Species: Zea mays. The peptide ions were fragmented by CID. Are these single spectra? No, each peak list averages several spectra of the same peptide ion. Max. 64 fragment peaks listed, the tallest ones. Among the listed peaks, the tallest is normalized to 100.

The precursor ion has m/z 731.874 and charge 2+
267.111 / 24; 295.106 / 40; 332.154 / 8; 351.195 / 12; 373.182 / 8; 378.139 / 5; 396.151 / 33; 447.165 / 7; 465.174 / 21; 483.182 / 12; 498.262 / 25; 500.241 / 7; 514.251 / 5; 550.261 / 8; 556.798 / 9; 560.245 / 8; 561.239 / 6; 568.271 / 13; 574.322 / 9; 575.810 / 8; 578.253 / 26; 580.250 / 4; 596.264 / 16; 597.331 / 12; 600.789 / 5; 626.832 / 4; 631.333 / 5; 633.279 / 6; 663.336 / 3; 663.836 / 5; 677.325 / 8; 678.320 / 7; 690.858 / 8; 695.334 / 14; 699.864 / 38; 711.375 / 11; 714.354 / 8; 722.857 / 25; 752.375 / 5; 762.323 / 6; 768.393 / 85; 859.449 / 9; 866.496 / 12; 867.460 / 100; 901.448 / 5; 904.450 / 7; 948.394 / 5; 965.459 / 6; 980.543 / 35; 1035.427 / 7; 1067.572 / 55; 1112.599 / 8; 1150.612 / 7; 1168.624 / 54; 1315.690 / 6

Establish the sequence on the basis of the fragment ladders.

Precursor neutral mass is 1461.733 Da (m/z 731.874, charge state 2+).

We read the y series from the C-terminus, starting from water plus a proton (19.018):
y(n) 351.195: +332.177 = unidentified residues
y(n) 498.262: +147.067 = F
y(n) 597.331: +99.069 = V
y(n) 711.375: +114.044 = N
y(n) 768.393: +57.018 = G
y(n) 867.460: +99.067 = V
y(n) 980.543: +113.083 = L/I
y(n) 1067.572: +87.029 = S
y(n) 1168.624: +101.052 = T
y(n) 1315.690: +147.066 = F
Last y ion to MH+: 147.05 = M(+15.99)

Starting from a proton (1.007), the b series reads from the N-terminus:
b2 295.106: +294.099 = possibly F + M(+15.99), or M + Y (order not shown)
b3 396.151: +101.045 = T
b4 483.182: +87.031 = S
b5 596.264: +113.082 = L/I
b6 695.334: +99.070 = V
b(n) 965.459: +270.125 = possibly N + R (order not shown)

Putting the steps together: M(ox)FTSLVGNVF[332.177 Da]. This is not a full sequence. Leu and Ile weigh the same, so both are written L.

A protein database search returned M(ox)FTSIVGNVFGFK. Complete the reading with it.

The gap of 332.177 is GFK, calculated 332.185.
The whole peptide comes to 1461.733 Da, against 1461.733 measured.

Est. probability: 99%
Annotated peaks: 267.111 -> a2, 295.106 -> b2, 332.154 -> b3-CH4SO, 351.195 -> y3, 378.139 -> b3-H2O, 396.151 -> b3, 465.174 -> b4-H2O, 483.182 -> b4, 498.262 -> y4, 568.271 -> a5, 575.810 -> y11-H2O²⁺, 578.253 -> b5-H2O, 596.264 -> b5, 597.331 -> y5, 631.333 -> b6-CH4SO, 677.325 -> b6-H2O, 678.320 -> b6-H2O isotope, 695.334 -> b6, 699.864 -> prec-CH4SO²⁺, 711.375 -> y6, 722.857 -> prec-H2O²⁺, 768.393 -> y7, 867.460 -> y8, 965.459 -> b9, 980.543 -> y9, 1067.572 -> y10, 1150.612 -> y11-H2O, 1168.624 -> y11, 1315.690 -> y12